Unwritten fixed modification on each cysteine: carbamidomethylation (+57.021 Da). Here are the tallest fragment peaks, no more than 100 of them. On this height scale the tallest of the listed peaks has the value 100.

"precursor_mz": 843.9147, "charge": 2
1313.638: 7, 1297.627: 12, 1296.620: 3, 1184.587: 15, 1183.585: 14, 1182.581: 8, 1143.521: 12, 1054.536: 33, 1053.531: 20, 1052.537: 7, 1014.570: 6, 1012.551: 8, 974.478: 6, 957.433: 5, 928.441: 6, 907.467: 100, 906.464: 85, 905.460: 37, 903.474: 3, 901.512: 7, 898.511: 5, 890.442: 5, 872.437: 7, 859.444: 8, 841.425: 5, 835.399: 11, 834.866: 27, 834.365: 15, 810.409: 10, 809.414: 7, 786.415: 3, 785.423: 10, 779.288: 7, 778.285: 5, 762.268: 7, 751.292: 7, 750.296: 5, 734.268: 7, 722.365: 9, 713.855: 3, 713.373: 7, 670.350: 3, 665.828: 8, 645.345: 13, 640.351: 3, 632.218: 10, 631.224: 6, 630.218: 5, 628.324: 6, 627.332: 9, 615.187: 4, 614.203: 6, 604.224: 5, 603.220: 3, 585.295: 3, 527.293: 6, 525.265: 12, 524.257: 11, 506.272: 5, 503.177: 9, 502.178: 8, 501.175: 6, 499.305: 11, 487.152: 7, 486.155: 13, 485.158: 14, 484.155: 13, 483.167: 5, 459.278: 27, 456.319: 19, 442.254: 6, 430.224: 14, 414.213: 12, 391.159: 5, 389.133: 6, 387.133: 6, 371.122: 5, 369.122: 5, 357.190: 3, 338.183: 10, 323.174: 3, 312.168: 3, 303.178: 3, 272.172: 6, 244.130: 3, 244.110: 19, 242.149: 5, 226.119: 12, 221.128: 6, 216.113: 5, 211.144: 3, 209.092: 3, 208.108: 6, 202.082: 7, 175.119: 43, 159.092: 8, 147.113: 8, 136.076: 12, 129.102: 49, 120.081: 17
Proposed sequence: GWLGLWDVDADQRR, 90%
Formula: C75H111N23O22; Precursor mass error: -7.4 ppm; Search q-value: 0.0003; Protein match: Eukaryotic translation initiation factor 3 subunit M (v1g192238, A7SPX9); Location: 151-164; Observed mass: 1685.815 Da
Labelled peaks: 159.092 = immonium W | 175.119 = y1+ | 216.113 = a2+ | 244.110 = b2+ | 357.190 = b3+ | 414.213 = b4+ | 430.224 = y7++ | 442.254 = y3-NH3+ | 459.278 = y3+ | 499.305 = a5+ | 527.293 = b5+ | 627.332 = y5-H2O+ | 628.324 = y5-NH3+ | 645.345 = y5+ | 665.828 = y11++ | 713.373 = b6+ | 713.855 = y12-NH3++ | 722.365 = y12++ | 810.409 = b7-H2O+ | 835.399 = prec-NH3++ | 841.425 = y7-H2O+ | 859.444 = y7+ | 957.433 = y8-NH3+ | 974.478 = y8+ | 1143.521 = y9-NH3+ | 1313.638 = y11-NH3+

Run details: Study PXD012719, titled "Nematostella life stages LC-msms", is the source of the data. organism=Nematostella vectensis. The sample was digested using trypsin. These are HCD spectra acquired on Q Exactive.